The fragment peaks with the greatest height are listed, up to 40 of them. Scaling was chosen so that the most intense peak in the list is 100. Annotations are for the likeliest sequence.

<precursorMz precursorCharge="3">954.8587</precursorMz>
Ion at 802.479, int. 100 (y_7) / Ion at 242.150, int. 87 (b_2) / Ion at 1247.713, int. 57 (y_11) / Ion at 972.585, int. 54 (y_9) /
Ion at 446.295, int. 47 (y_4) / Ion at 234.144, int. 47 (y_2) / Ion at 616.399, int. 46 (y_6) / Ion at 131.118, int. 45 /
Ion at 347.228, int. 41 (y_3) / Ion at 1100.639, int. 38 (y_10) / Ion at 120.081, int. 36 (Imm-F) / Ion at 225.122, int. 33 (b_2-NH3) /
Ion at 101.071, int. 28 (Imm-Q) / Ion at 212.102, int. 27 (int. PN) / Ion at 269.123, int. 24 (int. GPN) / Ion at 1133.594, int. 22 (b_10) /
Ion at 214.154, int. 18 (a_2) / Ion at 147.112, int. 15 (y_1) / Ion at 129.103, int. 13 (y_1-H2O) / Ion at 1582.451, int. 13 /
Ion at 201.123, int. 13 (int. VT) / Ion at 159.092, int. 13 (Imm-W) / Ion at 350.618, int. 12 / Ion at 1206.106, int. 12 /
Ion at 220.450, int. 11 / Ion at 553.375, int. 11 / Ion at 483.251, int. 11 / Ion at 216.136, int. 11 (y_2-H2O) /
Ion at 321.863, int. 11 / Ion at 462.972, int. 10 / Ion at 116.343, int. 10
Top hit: IQQTANLHQVTGPNLFQAVWGIVLSK [fairly confident]
Molecular formula: C131H208N36O36 | Intensity explained: 84% | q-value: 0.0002 | Protein: Surfactin synthase subunit 2 (srfAB, Q04747) | Species: Bacillus subtilis

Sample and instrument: Species of origin: Bacillus subtilis subsp. subtilis str. 168. Conditions of this sample: strain: 168. Protease: trypsin. Instrument = Q Exactive.